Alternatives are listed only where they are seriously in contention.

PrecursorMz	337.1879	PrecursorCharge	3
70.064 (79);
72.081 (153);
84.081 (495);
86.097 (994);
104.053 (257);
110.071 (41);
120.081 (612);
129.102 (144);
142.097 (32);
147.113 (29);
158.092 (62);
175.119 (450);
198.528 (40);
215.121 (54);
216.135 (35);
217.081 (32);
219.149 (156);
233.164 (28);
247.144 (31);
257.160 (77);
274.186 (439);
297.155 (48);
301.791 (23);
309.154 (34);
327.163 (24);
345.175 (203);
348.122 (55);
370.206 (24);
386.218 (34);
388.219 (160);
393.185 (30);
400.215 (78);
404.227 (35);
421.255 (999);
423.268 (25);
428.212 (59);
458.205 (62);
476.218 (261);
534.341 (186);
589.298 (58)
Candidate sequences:
1. KSEMLFVR (99%)
PTMs: none
Chemical formula: C45H76N12O12S
Protein's organism: Sordaria macrospora
Neutral mass: 1008.542 Da
Interpreted peaks:
imm. V 72.081
imm. K-NH3 84.081
imm. L/I 86.097
imm. M 104.053
imm. F 120.081
y1-NH3 158.092
y1 175.119
b2 216.135
internal SE 217.081
internal FV-CO 219.149
internal FV 247.144
y2-NH3 257.160
y2 274.186
b3-H2O 327.163
b3 345.175
internal SEM 348.122
y3-NH3 404.227
y3 421.255
b4-H2O 458.205
b4 476.218
y4 534.341
b5 589.298

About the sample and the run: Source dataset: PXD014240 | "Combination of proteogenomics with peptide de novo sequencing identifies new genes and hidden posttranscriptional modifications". The sample was prepared from Sordaria macrospora. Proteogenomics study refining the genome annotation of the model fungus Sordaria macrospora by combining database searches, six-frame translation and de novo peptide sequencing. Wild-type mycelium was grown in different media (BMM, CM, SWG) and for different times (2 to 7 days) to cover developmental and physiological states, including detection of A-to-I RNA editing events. Sample conditions: strain: R19027 (wild type); genotype: wild type; genome: PRJNA391581; material: mycelium; time: 7 days; medium: BMM liquid medium; method: trypsin digestion, pH 8. enzyme=trypsin.